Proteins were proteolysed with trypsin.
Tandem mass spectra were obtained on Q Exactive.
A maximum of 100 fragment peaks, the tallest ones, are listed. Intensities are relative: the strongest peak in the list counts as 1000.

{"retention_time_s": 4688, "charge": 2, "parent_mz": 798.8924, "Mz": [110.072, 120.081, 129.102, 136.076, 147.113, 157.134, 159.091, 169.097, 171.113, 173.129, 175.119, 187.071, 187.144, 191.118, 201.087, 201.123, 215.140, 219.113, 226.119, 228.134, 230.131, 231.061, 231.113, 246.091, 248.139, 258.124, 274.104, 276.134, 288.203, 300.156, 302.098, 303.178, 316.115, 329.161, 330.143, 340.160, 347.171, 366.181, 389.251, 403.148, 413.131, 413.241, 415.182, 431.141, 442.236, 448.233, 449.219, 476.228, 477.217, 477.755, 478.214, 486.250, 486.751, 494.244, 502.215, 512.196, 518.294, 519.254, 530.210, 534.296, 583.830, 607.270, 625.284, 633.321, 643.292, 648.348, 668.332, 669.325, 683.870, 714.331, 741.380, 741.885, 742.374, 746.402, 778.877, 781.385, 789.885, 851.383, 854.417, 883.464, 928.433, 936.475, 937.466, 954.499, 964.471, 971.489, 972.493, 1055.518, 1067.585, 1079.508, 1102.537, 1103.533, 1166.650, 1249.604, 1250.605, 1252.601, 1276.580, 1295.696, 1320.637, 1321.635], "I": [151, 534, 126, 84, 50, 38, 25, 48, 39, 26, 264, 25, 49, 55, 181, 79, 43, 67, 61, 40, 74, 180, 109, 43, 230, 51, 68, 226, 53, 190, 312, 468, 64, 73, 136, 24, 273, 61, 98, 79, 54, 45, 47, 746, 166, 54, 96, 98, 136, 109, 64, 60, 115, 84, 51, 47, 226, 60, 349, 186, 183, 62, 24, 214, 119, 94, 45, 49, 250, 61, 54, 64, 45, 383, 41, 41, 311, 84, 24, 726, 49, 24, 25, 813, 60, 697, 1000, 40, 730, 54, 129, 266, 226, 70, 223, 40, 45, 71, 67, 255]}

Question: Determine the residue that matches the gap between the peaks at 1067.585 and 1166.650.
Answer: The residue mass of valine (V) is 99.068, which matches the gap of 99.065.

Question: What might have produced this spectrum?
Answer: DDAEVLAHLDETLR
Reliability: 0.99
Could also be: n/a

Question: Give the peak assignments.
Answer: imm H at 110.072, y_1 at 175.119, internal-DA at 187.071, internal-TL-CO at 187.144, internal-AE at 201.087, internal-TL at 215.140, b_2 at 231.061, a_3 at 274.104, y_2 at 288.203, internal-AEV at 300.156, b_3 at 302.098, internal-DAE at 316.115, y_3 at 389.251, a_4 at 403.148, b_4-H2O at 413.131, internal-AEVL at 413.241, internal-DAEV at 415.182, b_4 at 431.141, y_7++ at 442.236, y_8++ at 477.755, a_5 at 502.215, b_5-H2O at 512.196, y_4 at 518.294, b_5 at 530.210, y_9++ at 534.296, y_10++ at 583.830, b_6-H2O at 625.284, y_5 at 633.321, b_6 at 643.292, y_11++ at 648.348, y_12++ at 683.870, b_7 at 714.331, y_13++ at 741.380, y_13++ isotope at 741.885, y_6 at 746.402, prec-H2O++ at 789.885, b_8 at 851.383, y_7 at 883.464, a_9 at 936.475, y_8-NH3 at 937.466, y_8 at 954.499, b_9 at 964.471, y_9 at 1067.585, b_10 at 1079.508, y_10 at 1166.650, y_11 at 1295.696

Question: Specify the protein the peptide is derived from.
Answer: ATP-dependent Clp protease ATP-binding subunit ClpA (LMG27198_27130, A0A9W6GVJ6, Methylocystis echinoides), residues 458 to 471; number of other genes with the same peptide: 1.

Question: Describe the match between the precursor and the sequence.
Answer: The calculated m/z equals 798.8968; accordingly, the error equals -5.5 ppm.

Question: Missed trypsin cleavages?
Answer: None.